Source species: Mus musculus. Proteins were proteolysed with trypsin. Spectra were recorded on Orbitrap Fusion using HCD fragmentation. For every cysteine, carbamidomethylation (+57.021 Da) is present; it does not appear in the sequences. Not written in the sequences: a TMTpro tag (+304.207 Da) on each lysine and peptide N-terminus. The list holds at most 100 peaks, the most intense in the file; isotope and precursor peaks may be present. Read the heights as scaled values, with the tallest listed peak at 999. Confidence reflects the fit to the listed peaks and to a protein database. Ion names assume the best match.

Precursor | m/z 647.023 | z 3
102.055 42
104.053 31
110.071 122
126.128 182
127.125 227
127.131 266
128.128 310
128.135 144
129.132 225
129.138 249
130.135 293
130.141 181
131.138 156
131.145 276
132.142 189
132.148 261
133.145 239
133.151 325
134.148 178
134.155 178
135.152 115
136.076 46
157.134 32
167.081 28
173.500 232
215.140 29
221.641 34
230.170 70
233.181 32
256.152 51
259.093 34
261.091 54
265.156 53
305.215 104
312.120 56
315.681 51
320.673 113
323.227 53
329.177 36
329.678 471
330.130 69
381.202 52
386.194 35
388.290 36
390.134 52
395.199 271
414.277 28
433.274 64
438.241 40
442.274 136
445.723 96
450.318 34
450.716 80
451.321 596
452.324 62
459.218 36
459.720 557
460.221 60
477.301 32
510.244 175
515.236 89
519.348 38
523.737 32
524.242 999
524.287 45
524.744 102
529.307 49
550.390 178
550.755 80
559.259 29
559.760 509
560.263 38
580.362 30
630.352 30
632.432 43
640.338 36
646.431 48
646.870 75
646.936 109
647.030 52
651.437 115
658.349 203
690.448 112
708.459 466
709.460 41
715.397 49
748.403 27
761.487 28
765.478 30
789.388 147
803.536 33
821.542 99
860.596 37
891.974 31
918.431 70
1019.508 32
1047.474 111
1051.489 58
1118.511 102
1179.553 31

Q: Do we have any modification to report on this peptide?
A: Modifications to report: none.

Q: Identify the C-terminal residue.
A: That is lysine (K).

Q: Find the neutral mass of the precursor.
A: 1938.047 Da, where the mass equals 3 times (m/z − 1.00728).

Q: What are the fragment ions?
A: imm. E at 102.055 | imm. M at 104.053 | imm. H at 110.071 | reporter at 126.128 | reporter at 127.125 | reporter at 127.131 | reporter at 128.128 | reporter at 128.135 | reporter at 129.132 | reporter at 129.138 | reporter at 130.135 | reporter at 130.141 | reporter at 131.138 | reporter at 131.145 | reporter at 132.142 | reporter at 132.148 | reporter at 133.145 | reporter at 133.151 | reporter at 134.148 | reporter at 134.155 | reporter at 135.152 | b(1)^2 at 221.641 | b(2)-18^2 at 256.152 | int(EE) at 259.093 | int(EM) at 261.091 | b(2)^2 at 265.156 | tag ion at 305.215 | int(EEA-18) at 312.120 | b(3)-18^2 at 320.673 | b(3)^2 at 329.678 | int(EEA) at 330.130 | b(4)-18^2 at 386.194 | int(EME) at 390.134 | b(4)^2 at 395.199 | a(1) at 414.277 | b(1) at 442.274 | b(5)-18^2 at 450.716 | y(1) at 451.321 | y(1) isotope at 452.324 | b(5)^2 at 459.720 | b(5)^2 isotope at 460.221 | b(6)-18^2 at 515.236 | b(6)^2 at 524.242 | b(6)^2 isotope at 524.744 | b(2) at 529.307 | y(2) at 550.390 | b(7)-18^2 at 550.755 | b(7)^2 at 559.760 | b(7)^2 isotope at 560.263 | a(3) at 630.352 | b(3)-18 at 640.338 | y(3) at 651.437 | b(3) at 658.349 | y(4)-18 at 690.448 | y(4) at 708.459 | y(4) isotope at 709.460 | b(4) at 789.388 | y(5)-18 at 803.536 | y(5) at 821.542 | b(5) at 918.431 | b(6) at 1047.474 | b(7) at 1118.511

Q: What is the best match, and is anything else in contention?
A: HSEMEEAIGTVK
ID confidence: very high, 99%

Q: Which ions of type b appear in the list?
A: b1, b2, b3, b4, b5, b6 and b7.

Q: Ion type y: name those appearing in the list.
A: y1, y2, y3, y4 and y5.

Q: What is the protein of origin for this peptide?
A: Serine/threonine-protein kinase MRCK beta (Cdc42bpb, Q7TT50), residues 748 to 759.

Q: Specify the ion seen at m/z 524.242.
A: Identity of m/z 524.242: b(6)^2 - the first 6 residues (HSEMEE), charge 2+.